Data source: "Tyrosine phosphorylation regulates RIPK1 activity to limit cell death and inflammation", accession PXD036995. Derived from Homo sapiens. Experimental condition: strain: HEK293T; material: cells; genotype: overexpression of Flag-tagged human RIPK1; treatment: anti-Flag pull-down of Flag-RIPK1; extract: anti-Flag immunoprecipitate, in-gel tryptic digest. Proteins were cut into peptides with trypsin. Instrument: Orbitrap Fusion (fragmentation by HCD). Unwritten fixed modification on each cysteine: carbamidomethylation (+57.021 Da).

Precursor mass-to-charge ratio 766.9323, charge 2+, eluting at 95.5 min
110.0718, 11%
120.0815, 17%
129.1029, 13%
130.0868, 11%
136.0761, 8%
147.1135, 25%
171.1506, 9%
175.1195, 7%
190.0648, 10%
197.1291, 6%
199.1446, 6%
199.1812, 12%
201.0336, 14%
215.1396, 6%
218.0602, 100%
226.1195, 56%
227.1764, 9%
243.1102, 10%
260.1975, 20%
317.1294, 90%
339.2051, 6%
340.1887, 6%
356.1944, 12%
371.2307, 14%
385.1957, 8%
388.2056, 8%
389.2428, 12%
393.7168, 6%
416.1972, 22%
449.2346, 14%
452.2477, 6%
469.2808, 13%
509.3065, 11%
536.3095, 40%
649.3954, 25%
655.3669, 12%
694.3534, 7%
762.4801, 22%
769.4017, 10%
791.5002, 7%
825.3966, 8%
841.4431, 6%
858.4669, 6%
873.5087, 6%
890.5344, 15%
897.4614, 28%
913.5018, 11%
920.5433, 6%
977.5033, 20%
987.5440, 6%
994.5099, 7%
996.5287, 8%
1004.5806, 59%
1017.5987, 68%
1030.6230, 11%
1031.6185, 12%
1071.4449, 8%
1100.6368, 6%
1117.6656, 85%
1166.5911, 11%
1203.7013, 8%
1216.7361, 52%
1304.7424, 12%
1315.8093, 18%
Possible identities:
1) GCVVLNQLLFELK 99%
Modifications: only the fixed ones
Elemental formula: C70H117N17O19S
Calculated mass: 1531.8432 Da
Precursor error: +4.4 ppm
Matched intensity: 63%
Bond coverage: 11 of 12
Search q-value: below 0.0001
Protein: Mitochondrial protein C2orf69 (C2orf69, Q8N8R5)
Protein positions: 266-278
Measured neutral mass: 1531.850 Da
Order not shown by the fragments: G1-C2
Annotation: immonium F 120.0815; y_1-H2O 129.1029; y_1-NH3 130.0868; y_1 147.1135; internal VV-CO 171.1506; a_2 190.0648; internal VV 199.1446; internal LL-CO 199.1812; b_2 218.0602; internal LL 227.1764; internal NQ 243.1102; y_2 260.1975; b_3 317.1294; internal LNQ 356.1944; y_3-H2O 371.2307; a_4 388.2056; y_3 389.2428; b_4 416.1972; internal LNQL 469.2808; y_4 536.3095; y_5 649.3954; y_6 762.4801; y_7-NH3 873.5087; y_7 890.5344; y_8 1004.5806; y_9-NH3 1100.6368; y_9 1117.6656; y_10 1216.7361; y_11 1315.8093
Likely interfering peptide: IHGFTVNQVTSVPELFLTAVK [z=3] - b_7 769.4017; y_7 791.5002; b_8 897.4614; y_8 920.5433; b_9 996.5287; y_9 1017.5987; y_11 1203.7013